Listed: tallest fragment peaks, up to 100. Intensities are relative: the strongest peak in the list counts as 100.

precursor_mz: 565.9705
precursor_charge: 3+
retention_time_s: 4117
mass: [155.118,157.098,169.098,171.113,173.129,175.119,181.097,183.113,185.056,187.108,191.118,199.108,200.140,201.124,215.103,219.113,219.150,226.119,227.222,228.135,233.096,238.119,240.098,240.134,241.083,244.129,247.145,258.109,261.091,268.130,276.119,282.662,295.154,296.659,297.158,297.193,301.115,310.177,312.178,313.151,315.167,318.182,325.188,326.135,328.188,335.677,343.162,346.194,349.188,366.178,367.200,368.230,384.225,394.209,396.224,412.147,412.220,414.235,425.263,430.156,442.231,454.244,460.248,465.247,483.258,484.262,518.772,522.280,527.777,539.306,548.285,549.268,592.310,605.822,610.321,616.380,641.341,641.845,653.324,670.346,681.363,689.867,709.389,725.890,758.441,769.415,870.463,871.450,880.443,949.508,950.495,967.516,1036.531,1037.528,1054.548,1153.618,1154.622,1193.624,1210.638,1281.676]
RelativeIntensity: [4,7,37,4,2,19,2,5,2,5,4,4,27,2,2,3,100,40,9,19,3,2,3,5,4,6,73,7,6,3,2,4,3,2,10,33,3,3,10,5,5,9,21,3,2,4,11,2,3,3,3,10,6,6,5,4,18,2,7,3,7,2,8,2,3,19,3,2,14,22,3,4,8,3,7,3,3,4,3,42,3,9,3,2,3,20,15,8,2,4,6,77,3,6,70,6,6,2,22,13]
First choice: VFAPAGVSPTVMNLHR
How sure: near certain, 99%
Modifications: none | Chemical formula: C76H122N22O20S | Calculated monoisotopic mass: 1694.8926 Da | Matched intensity: 79% | Backbone bonds with an ion: 14 of 15 | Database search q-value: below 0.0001 | Observed mass: 1694.890 Da
Assigned peaks:
y1	175.12
y2	312.18
y3	425.26
y4	539.31
y5	670.35
y5(2+)	335.68
y6	769.42
y7	870.46
y8	967.52
y8(2+)	484.26
y9	1054.55
y9(2+)	527.78
y10	1153.62
y11	1210.64
y11(2+)	605.82
y12	1281.68
y12(2+)	641.34
y13(2+)	689.87
y13(3+)	460.25
b2	247.15
b3	318.18
y2-NH3	295.15
y4-NH3	522.28
y5-NH3	653.32
y8-H2O	949.51
y8-NH3	950.50
y9-H2O	1036.53
y9-NH3	1037.53
y9-H2O(2+)	518.77
a2	219.15
int. GV	157.10
int. AP	169.10
int. PT-CO	171.11
int. TV-CO	173.13
int. PT-H2O	181.10
int. TV-H2O	183.11
int. VS	187.11
int. FA-CO	191.12
int. PT	199.11
int. NL-CO	200.14
int. TV	201.12
int. FA	219.11
int. PAG	226.12
int. NL	228.14
int. APA	240.13
int. GVS	244.13
int. APAG	297.16
int. AGVS	315.17
int. PAGV	325.19
int. PAGVS	412.22
y12(2+) M+1	641.85
y10 M+1	1154.62

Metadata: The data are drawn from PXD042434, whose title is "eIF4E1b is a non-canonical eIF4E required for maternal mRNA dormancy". Organism(s): Danio rerio. Peptides were produced with trypsin as the protease. Frag. method: HCD.